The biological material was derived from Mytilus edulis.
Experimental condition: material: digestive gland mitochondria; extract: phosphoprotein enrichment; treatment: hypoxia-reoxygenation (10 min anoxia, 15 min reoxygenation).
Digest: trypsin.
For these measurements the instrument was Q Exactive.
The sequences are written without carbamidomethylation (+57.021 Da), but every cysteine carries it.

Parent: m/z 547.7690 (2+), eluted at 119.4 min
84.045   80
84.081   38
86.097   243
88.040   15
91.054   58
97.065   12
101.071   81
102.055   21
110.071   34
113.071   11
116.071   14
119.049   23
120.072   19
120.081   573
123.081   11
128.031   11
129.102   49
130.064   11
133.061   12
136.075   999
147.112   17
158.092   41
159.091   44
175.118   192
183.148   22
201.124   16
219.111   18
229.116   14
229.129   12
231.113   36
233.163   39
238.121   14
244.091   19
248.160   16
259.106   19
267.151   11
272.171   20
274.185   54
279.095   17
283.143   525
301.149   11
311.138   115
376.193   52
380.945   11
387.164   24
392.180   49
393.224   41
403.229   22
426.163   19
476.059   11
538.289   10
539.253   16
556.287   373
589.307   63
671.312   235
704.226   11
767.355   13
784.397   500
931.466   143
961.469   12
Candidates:
- YFLDYFAR: 99%
Share of listed intensity explained: 80%; Cleavages seen: 6 of 7; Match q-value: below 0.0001; Species: Mytilus edulis; Residues the ladder does not order: F6-A7
Annotation: 136.075 [imm. Y] | 120.081 [imm. F] | 283.143 [a(2)] | 784.397 [y(6)] | 556.287 [y(4)] | 86.097 [imm. L/I] | 671.312 [y(5)] | 175.118 [y(1)] | 931.466 [y(7)] | 311.138 [b(2)] | 392.180 [LDY internal] | 158.092 [y(1)-NH3] | 393.224 [y(3)] | 426.163 [DYF internal] | 219.111 [FA internal] | 279.095 [DY internal] | 539.253 [b(4)] | 201.124 [LD-CO internal] | 88.040 [imm. D] | 229.116 [LD internal] | 229.129 [y(2)-NH3]